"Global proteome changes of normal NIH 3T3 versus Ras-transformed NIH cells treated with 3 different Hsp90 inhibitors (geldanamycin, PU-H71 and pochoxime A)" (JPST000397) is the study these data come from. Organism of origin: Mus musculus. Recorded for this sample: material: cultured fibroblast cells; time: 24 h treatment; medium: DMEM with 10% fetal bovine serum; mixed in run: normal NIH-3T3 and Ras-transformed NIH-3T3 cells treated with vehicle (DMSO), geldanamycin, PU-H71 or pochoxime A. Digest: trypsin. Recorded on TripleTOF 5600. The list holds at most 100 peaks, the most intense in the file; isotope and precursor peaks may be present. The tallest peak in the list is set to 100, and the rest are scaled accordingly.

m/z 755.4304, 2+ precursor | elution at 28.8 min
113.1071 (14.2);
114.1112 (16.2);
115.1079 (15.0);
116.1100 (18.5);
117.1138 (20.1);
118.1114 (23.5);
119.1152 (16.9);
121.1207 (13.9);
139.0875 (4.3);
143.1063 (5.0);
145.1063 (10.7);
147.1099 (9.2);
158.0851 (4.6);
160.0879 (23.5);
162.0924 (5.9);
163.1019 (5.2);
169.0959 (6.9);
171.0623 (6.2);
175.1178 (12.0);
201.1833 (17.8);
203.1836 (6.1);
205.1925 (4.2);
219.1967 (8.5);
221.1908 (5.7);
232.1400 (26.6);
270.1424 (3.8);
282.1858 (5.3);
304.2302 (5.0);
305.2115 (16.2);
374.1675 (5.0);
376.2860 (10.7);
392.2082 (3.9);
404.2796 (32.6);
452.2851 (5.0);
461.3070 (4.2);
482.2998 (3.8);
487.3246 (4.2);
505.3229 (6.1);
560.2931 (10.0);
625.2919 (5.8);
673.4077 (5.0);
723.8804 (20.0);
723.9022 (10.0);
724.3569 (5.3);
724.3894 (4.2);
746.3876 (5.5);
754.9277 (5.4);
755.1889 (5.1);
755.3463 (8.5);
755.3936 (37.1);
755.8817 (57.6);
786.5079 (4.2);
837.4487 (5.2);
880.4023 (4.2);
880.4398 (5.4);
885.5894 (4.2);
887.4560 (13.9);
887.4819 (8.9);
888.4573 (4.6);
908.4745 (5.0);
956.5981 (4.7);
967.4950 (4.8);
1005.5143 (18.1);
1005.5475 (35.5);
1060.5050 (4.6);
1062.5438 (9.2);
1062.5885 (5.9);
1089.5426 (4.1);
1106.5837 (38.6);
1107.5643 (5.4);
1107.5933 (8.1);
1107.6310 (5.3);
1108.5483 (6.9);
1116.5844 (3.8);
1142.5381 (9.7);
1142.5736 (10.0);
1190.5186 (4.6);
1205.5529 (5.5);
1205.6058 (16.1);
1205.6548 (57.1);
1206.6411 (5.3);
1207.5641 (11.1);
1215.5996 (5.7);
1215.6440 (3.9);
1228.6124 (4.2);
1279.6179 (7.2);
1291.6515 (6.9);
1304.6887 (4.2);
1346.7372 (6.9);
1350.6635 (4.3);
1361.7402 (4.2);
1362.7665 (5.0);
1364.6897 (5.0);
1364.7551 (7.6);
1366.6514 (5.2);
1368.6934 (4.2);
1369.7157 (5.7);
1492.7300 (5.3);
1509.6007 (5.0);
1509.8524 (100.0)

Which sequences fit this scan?
- [iTRAQ8plex]-VTPAIVAYSER (0.99)

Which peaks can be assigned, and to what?
tag reporter (113.1071), tag reporter (114.1112), tag reporter (115.1079), tag reporter (116.1100), tag reporter (117.1138), tag reporter (118.1114), tag reporter (119.1152), tag reporter (121.1207), y1+ (175.1178), internal TPA (270.1424), cleaved tag (305.2115), y3-NH3+ (374.1675), a1+ (376.2860), b1+ (404.2796), internal PAIVA (452.2851), b2-H2O+ (487.3246), b2+ (505.3229), y5+ (625.2919), b4+ (673.4077), y6+ (724.3569), b5+ (786.5079), y7+ (837.4487), y8+ (908.4745), b7+ (956.5981), y9+ (1005.5475), y10-NH3+ (1089.5426), y10+ (1106.5837), y10+ iso1 (1107.5933), parent+ (1509.8524)

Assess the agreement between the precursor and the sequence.
Calculated m/z 755.4326 implies an error of -2.8 ppm.